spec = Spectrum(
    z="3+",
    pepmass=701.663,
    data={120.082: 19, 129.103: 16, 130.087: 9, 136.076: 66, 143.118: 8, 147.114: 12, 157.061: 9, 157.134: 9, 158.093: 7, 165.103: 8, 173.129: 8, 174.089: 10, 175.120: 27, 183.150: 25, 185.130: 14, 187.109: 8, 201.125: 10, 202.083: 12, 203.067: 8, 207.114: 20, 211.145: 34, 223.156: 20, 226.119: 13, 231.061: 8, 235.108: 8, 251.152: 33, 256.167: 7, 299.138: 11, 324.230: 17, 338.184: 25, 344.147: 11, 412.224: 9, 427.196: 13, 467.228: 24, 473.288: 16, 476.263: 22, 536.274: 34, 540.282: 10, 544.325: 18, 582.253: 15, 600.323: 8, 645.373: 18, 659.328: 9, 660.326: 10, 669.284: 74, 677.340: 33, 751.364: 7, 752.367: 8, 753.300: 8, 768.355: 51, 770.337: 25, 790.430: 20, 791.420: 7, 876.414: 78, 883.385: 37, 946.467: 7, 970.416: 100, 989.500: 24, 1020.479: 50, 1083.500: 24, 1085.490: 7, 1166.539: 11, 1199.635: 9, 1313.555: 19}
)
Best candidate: HLPQSNLN[+0.9840]DISDVSDEYR (strong)
Matched intensity: 64% | Bonds covered: 13 of 17 | Neutral mass: 2101.967 Da
Fragment ions: 175.120 = y1, 338.184 = y2, 467.228 = y3, 582.253 = y4, 669.284 = y5, 768.355 = y6, 883.385 = y7, 970.416 = y8, 1083.500 = y9, 1313.555 = y11, 251.152 = b2, 476.263 = b4, 677.340 = b6, 790.430 = b7, 1020.479 = b9, 158.093 = y1-NH3, 659.328 = b6-H2O, 752.367 = b14-H2O++, 223.156 = a2, 173.129 = IS-CO internal, 174.089 = SN-CO internal, 183.150 = LP-CO internal, 187.109 = VS internal, 201.125 = IS internal, 202.083 = SN internal, 203.067 = SD internal, 211.145 = LP internal, 226.119 = PQ internal, 231.061 = N[+0.9840]D internal, 344.147 = LN[+0.9840]D internal, 427.196 = PQSN internal, 540.282 = PQSNL internal, 136.076 = imm(Y)

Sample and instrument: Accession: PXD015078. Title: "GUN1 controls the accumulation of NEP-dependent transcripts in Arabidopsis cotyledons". The biological source of the sample is Arabidopsis thaliana. Digestion was done with trypsin. Analysis was carried out on Q Exactive.